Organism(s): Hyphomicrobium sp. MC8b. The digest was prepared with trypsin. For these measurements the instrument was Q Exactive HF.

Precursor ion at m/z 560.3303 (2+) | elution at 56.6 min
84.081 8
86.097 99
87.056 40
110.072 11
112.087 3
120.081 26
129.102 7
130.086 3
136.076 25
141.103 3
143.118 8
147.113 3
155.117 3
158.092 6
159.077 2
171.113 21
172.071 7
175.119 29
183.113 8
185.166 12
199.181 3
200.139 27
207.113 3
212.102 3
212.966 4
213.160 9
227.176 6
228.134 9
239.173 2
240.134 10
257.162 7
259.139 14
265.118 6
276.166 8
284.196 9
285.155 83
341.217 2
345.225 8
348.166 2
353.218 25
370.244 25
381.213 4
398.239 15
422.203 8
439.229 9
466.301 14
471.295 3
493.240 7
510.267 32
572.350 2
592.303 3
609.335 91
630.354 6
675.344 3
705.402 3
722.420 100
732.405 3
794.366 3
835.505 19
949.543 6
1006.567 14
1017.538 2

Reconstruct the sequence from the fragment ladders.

Precursor neutral mass is 1118.646 Da (m/z 560.3303, charge state 2+).

y series, C-terminal residue first, counted from water plus a proton (19.018):
y1 175.119: +156.101 = R
y2 276.166: +101.047 = T
y3 439.229: +163.063 = Y
y4 510.267: +71.038 = A
y5 609.335: +99.068 = V
y6 722.420: +113.085 = L/I
y7 835.505: +113.085 = L/I
y8 949.543: +114.038 = N
y9 1006.567: +57.024 = G
Final y -> MH+: 113.09 = L/I

Reading from the N-terminal end, the b series starts at a proton (1.007):
b2 171.113: +170.106 = possibly A + V, or G + L/I (order not shown)
b3 285.155: +114.042 = N
b4 398.239: +113.084 = L/I

Peptide: LGNIIVAYTR | calculated mass: 1118.645 Da. Note that the steps do not separate L from I.

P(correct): 99%
Fragment assignments:
86.097: L/I immonium
87.056: N immonium
112.087: R-17 immonium
136.076: Y immonium
143.118: a2
158.092: y1-17
171.113: b2
172.071: int GN
175.119: y1
185.166: int IV-28
199.181: int II-28
200.139: int NI-28
213.160: int IV
227.176: int II
228.134: int NI
257.162: a3
259.139: y2-17
265.118: int YT
276.166: y2
284.196: int IVA
285.155: b3
341.217: int NII
370.244: a4
381.213: b4-17
398.239: b4
422.203: y3-17
439.229: y3
493.240: y4-17
510.267: y4
592.303: y5-17
609.335: y5
722.420: y6
835.505: y7
949.543: y8
1006.567: y9